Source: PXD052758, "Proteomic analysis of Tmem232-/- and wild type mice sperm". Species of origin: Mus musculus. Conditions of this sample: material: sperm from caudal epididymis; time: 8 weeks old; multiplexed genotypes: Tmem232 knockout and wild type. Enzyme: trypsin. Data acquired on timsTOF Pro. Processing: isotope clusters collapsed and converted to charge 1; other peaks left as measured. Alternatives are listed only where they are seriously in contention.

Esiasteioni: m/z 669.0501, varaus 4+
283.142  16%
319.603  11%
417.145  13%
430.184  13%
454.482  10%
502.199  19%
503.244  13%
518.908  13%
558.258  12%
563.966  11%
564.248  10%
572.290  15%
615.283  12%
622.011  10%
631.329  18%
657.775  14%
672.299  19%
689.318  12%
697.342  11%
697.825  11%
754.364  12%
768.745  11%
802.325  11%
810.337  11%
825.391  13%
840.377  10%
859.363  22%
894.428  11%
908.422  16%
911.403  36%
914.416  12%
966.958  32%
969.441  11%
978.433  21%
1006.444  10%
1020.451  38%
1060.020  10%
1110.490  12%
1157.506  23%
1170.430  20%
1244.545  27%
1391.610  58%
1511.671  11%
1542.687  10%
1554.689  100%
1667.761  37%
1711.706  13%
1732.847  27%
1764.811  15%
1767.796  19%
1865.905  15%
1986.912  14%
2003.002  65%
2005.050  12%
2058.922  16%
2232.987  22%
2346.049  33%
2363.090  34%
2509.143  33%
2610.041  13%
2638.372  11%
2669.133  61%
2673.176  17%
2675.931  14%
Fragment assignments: 1554.69 = y12 | 1391.61 = y11 | 1020.45 = y8 | 1667.76 = y13 | 1244.55 = y10 | 1157.51 = y9 | 859.36 = b7 | 978.43 = a8 | 502.20 = b4 | 2673.18 = precursor | 2058.92 = y16 | 430.18 = b7(2+) | 825.39 = y13-H2O(2+) | 518.91 = y12(3+) | 615.28 = b5 | 1006.44 = b8
Proposed sequence: SHYNIEDFIYFSHHQQEEHGR (probable)
Mods: none | Molecular formula: C119H161N35O37 | Calculated mass: 2672.1793 Da | Precursor mass error: -3.0 ppm | From protein: Cilia- and flagella-associated protein 61 (Cfap61, Q8CEL2) | Location: 552-572 | Protein's organism: Mus musculus | Precursor neutral mass: 2672.171 Da